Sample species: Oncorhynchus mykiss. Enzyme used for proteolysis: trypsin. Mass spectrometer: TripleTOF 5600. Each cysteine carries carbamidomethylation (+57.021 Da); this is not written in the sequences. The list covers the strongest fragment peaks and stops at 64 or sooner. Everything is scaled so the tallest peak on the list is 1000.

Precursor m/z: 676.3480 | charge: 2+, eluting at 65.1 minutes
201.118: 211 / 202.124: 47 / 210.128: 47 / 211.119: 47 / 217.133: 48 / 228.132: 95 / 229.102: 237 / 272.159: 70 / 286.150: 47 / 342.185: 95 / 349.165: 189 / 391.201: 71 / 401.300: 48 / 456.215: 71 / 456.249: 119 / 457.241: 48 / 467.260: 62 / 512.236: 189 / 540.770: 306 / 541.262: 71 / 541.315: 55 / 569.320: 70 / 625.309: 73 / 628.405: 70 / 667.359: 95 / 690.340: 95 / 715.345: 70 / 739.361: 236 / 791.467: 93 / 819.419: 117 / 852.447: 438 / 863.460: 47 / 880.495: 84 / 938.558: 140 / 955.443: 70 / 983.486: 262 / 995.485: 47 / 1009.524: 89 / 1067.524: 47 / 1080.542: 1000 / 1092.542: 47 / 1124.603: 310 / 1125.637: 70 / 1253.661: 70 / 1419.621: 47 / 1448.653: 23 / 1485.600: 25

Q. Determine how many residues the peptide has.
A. A total of 12 residues.

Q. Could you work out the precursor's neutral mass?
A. 1350.681 Da = 2 × (m/z − 1.00728).

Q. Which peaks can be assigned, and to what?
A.
349.165,y3+
512.236,y4+
625.309,y5+
739.361,y6+
852.447,y7+
983.486,y8+
1080.542,y9+
540.770,y9++
272.159,b3+
228.132,internal IN
229.102,internal PM
342.185,internal LPM

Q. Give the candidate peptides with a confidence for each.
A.
1. TGLPMINLYSDK [near certain]

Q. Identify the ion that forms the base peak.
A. The peak at m/z 1080.542 belongs to y9+, i.e. the last 9 residues (PMINLYSDK), charge 1+.

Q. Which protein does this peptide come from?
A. Uncharacterized protein (GSONMT00055214001, A0A060X318), residues 258 to 269; it is shared, with other genes numbering 3.

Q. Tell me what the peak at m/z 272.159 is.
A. The ion observed at m/z 272.159 is b3+. It represents the first 3 residues (TGL), charge 1+.

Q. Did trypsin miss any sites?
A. No site was missed.